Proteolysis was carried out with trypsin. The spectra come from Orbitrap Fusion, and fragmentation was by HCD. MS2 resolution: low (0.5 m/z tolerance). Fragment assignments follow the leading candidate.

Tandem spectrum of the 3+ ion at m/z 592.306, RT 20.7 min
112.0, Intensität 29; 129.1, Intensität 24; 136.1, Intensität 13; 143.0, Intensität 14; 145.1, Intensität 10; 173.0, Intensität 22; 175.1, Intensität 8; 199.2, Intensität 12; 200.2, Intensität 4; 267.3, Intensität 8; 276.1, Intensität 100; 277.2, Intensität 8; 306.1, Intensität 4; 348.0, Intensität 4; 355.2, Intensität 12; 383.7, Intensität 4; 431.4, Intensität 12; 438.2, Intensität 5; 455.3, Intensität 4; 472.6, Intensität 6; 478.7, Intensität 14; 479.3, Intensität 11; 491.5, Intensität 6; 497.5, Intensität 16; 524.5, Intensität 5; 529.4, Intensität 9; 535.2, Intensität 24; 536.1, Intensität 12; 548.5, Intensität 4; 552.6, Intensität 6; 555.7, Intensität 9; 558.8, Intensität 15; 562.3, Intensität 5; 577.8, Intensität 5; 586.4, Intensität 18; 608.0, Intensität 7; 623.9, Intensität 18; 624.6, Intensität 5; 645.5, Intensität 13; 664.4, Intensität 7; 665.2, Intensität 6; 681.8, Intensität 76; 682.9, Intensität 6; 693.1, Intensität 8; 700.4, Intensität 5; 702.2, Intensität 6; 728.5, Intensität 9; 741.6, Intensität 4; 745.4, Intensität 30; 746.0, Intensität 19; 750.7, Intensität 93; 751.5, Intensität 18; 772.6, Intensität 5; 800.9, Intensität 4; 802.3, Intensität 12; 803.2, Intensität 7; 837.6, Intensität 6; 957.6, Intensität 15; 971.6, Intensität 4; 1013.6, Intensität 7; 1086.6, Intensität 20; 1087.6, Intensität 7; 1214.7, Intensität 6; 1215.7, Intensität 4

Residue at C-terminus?
R (arginine).

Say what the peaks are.
175.1 is y1 +R; 276.1 is y2 +T; 431.4 is y7++; 524.5 is y9++ +AD; 623.9 is y11++ +AQ; 681.8 is y12++ +D; 745.4 is y13++ +K; 497.5 is y13+++; 802.3 is y14++ +L; 535.2 is y14+++; 837.6 is y15++ +A; 558.8 is y15+++; 173.0 is b2 +TA; 529.4 is b5 +LKD; 728.5 is b7 +AQ; 693.1 is b13++; 750.7 is b14++ +D; 800.9 is b15++ +T; 145.1 is a2; 700.4 is a7; 586.4 is precursor-H2O+++

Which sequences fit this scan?
TALKDAQADRNSIDTR
Confidence: 0.99

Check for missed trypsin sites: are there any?
2 missed, following K4 and R10.

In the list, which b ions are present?
b2, b5, b7, b13, b14 and b15.

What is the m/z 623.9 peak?
At m/z 623.9 the ion is y11++, which denotes the last 11 residues (AQADRNSIDTR), charge 2+.